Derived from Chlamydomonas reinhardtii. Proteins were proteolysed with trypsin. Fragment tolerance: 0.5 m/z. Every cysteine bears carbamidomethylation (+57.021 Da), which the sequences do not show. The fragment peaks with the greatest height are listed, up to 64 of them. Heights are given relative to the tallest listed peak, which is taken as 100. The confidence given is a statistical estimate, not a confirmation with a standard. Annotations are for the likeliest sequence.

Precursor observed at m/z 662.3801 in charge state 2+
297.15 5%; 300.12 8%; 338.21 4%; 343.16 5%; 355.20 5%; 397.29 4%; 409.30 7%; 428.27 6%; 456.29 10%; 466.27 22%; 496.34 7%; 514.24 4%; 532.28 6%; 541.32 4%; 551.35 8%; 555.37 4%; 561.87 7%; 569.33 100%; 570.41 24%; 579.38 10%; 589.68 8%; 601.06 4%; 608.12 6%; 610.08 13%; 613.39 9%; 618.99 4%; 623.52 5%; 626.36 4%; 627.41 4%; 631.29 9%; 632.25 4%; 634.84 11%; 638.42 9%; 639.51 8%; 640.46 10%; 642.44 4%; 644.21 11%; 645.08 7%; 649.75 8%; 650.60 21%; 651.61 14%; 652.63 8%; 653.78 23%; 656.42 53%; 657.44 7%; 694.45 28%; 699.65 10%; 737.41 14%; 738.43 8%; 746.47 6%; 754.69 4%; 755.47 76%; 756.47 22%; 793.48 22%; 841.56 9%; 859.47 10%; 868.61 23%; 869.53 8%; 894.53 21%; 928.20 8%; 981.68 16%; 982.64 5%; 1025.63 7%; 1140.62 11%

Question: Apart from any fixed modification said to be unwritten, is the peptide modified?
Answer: No modification to report.

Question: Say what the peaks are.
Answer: {"656.42": "y6", "755.47": "y7 +V", "868.61": "y8 +L", "981.68": "y9 +I", "343.16": "b4", "456.29": "b5 +I", "610.08": "b12++", "638.42": "y6-H2O", "737.41": "b8-H2O", "428.27": "a5", "640.46": "a7", "551.35": "b6-H2O or y5-H2O", "569.33": "b6 or y5", "657.44": "y6 isotope", "756.47": "y7 isotope", "869.53": "y8 isotope", "982.64": "y9 isotope"}

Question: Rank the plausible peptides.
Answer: GDGIILVSPPLRS - near certain, 99%

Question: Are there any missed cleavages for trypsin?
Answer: Cleavage did not occur after R12; the total is 1.